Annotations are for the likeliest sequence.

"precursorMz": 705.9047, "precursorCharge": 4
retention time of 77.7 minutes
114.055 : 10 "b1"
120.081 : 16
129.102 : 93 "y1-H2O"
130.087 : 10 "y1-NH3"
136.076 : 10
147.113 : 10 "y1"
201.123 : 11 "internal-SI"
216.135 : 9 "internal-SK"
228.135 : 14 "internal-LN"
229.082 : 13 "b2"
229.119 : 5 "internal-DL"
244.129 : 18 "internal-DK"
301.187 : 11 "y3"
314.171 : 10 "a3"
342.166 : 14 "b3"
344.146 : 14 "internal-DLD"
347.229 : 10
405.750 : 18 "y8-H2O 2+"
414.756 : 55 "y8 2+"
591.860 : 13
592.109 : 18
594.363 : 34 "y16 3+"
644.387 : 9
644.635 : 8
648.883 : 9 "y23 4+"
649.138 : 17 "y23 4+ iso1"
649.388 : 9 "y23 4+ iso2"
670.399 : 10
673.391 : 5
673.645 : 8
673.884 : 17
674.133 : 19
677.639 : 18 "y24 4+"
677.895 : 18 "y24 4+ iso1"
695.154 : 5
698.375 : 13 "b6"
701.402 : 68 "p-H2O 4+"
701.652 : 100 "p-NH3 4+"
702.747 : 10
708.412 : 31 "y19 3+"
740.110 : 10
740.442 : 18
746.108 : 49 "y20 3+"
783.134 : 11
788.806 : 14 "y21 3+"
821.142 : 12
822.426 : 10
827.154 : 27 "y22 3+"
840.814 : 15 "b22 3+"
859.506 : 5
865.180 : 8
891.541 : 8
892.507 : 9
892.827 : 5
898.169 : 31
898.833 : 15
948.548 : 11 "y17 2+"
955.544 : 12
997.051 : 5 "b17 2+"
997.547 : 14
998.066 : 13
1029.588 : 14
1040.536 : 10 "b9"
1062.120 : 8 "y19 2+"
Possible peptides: {"(ac)-ADLDKLNIDSIIQRLLEVRGSKPGK": 0.99}
Modified residues: acetylation on the N-terminus
Formula: C123H214N36O39
Precursor mass error: +1.0 ppm
Explained intensity: 68%
Organism: Homo sapiens
Observed mass: 2819.590 Da

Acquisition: The sample comes from Homo sapiens. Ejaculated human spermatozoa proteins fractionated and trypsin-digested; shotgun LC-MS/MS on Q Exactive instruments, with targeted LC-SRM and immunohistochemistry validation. Proteolytic enzyme: trypsin. The fragmentation method was HCD.